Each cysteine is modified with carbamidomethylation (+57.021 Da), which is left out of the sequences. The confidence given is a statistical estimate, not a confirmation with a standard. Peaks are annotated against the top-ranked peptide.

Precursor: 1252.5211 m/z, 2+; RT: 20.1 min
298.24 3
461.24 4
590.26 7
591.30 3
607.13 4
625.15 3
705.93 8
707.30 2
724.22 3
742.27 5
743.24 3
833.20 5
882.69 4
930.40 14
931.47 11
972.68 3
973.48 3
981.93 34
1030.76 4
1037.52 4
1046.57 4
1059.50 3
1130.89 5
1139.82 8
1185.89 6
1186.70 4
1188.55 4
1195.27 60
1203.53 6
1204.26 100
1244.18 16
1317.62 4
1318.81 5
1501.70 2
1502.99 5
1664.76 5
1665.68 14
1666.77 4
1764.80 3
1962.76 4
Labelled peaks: 461.24 y4, 590.26 y5, 930.40 y8, 1059.50 y9, 1188.55 y10, 1317.62 y11, 1962.76 y16, 981.93 y16²⁺, 742.27 b7, 1501.70 y13-H3PO4, 1664.76 y14-H3PO4, 625.15 b6-H2O, 724.22 b7-H2O, 1130.89 b20-H3PO4²⁺, 1244.18 p-NH3²⁺, 591.30 y5 isotope
Assignment: EGEEPTVYS[Phospho]DEEEPKDESARK (prob. 90%)
Modifications: phosphorylation on S9
Chemical formula: C100H155N26O47P
Share of listed intensity explained: 30%
Source protein: Membrane-associated progesterone receptor component 1 (PGRMC1, O00264)
Protein positions: 173-193
Species: Homo sapiens
Neutral mass: 2503.028 Da

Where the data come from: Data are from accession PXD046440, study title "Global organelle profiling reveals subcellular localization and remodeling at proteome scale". The study covers Homo sapiens and Human coronavirus OC43. The study maps the subcellular location of human proteins by immuno-capture of organelles and subcellular structures from HEK293 cells carrying CRISPR-introduced endogenous tags, followed by mass spectrometry. It also profiles how protein localization changes after infection with coronavirus OC43. A centrifugation-based nuclear/organelle/cytosol fractionation complements the immunoprecipitations. Recorded for this sample: strain: HEK293; material: cells. The digest was prepared with trypsin. MS2 spectra: HCD, acquired on Orbitrap Fusion Lumos. The fragment scans are low resolution (about ±0.5 m/z).